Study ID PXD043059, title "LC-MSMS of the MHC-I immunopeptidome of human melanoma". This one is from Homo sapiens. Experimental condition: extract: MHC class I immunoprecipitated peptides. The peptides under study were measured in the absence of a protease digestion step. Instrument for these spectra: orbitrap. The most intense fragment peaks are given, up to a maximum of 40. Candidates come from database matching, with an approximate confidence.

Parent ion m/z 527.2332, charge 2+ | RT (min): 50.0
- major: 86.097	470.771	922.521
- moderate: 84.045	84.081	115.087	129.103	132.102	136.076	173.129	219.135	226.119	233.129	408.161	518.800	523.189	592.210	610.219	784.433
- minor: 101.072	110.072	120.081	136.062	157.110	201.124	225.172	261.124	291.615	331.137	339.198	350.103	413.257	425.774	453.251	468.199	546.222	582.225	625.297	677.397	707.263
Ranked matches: {"PYM[+15.9949]DSPQSI": "high"}
Calculated monoisotopic mass: 1052.4485 Da | Precursor mass error: +3.2 ppm | Share of listed intensity explained: 40% | Bonds covered: 6 of 8 | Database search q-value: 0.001 | From protein: Protein-L-isoaspartate(D-aspartate) O-methyltransferase (PCMT1, P22061) | Precursor neutral mass: 1052.452 Da | Stretches of unproven order: P1-Y2, P6-Q7
Identified fragments: y1+ at 132.102 | y2+ at 219.135 | b2+ at 261.124 | b3+ at 408.161 | b4+ at 523.189 | b5+ at 610.219 | y2-H2O+ at 201.124 | b5-CH4SO+ at 546.222 | b5-H2O+ at 592.210 | a2+ at 233.129 | a5+ at 582.225 | internal-M[+15.9949]DS at 350.103 | imm(Q-NH3) at 84.045 | imm(L/I) at 86.097 | imm(Q) at 101.072 | imm(Y) at 136.076